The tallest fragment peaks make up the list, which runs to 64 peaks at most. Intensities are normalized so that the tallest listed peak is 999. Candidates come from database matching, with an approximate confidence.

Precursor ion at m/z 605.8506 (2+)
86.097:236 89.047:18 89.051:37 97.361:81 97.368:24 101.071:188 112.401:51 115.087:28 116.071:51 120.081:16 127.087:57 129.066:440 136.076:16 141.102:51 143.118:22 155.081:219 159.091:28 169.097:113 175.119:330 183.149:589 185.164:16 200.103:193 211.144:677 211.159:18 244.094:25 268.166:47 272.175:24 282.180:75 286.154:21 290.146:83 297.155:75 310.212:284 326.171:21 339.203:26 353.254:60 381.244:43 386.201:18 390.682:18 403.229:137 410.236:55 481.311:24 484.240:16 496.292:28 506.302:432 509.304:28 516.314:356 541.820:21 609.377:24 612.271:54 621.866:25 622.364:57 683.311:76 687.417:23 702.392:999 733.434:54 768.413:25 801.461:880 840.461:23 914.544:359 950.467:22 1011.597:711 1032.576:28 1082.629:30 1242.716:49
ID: GAAPLVWLLDR
Confidence in the match: 99%
PTMs: none
Monoisotopic mass: 1209.6870 Da
Explained intensity: 85%
Backbone bonds with an ion: 9 of 10
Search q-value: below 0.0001
Species: Paracoccus denitrificans
Precursor neutral mass: 1209.687 Da
Fragment ions:
Imm-L/I: 86.097
a2: 101.071
b2: 129.066
internal AP-CO: 141.102
Imm-W: 159.091
internal AP: 169.097
y1: 175.119
internal PL-CO: 183.149
b3: 200.103
internal PL: 211.144
internal APL: 282.180
internal VW: 286.154
y2: 290.146
b4: 297.155
internal PLV: 310.212
y3-NH3: 386.201
y3: 403.229
b5: 410.236
a6: 481.311
internal PLVW: 496.292
y8²⁺: 506.302
b6: 509.304
y4: 516.314
y9²⁺: 541.820
internal PLVWL: 609.377
y5: 702.392
y6: 801.461
y7: 914.544
y8: 1011.597
y9: 1082.629

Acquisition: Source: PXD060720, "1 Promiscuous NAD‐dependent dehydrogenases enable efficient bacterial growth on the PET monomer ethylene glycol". The material is from Paracoccus denitrificans SD1. The proteins were cleaved with trypsin. Spectra from Orbitrap Exploris 480, fragmentation method HCD.